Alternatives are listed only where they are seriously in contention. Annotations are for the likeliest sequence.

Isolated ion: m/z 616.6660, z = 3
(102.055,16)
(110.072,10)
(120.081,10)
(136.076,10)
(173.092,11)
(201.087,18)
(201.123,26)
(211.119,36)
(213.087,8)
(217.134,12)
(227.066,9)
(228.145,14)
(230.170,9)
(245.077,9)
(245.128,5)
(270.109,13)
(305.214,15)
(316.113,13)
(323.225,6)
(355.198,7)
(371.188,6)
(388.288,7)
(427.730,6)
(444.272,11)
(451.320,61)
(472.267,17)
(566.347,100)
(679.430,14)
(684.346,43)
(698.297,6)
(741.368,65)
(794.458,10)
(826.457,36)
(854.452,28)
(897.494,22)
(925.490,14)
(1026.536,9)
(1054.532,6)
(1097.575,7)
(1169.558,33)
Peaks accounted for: 451.320 (y1 +K(+304.21)); 566.347 (y2 +D); 679.430 (y3 +I); 794.458 (y4 +D); 228.145 (b2 +AR); 472.267 (b4 +PF); 684.346 (b6 +PD); 741.368 (b7 +G); 371.188 (b7++); 854.452 (b8 +L); 427.730 (b8++); 925.490 (b9 +A); 1054.532 (b10 +E); 1169.558 (b11 +D); 211.119 (b2-NH3); 444.272 (a4); 826.457 (a8); 897.494 (a9); 1026.536 (a10); 173.092 (int. AE-CO); 201.087 (int. AE); 213.087 (int. PD); 217.134 (int. PF-CO); 227.066 (int. ED-H2O); 245.077 (int. ED); 245.128 (int. PF); 270.109 (int. PDG); 316.113 (int. AED); 102.055 (Imm-E); 120.081 (Imm-F); 305.214 (cleaved tag)
Peptide: ARPFPDGLAEDIDK(+304.21)
Conf.: 99%
Mods: a TMTpro tag on K14
Precursor mass error: +0.7 ppm
Matched intensity: 88%
From protein: Elongation factor 2 (EEF2, P13639)
Observed mass: 1846.976 Da

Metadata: The sample under study is from Homo sapiens. Recorded for this sample: strain: HEK293; material: cells; fraction: 2. Proteins were proteolysed with trypsin. Fragmentation by HCD; spectra measured on Q Exactive.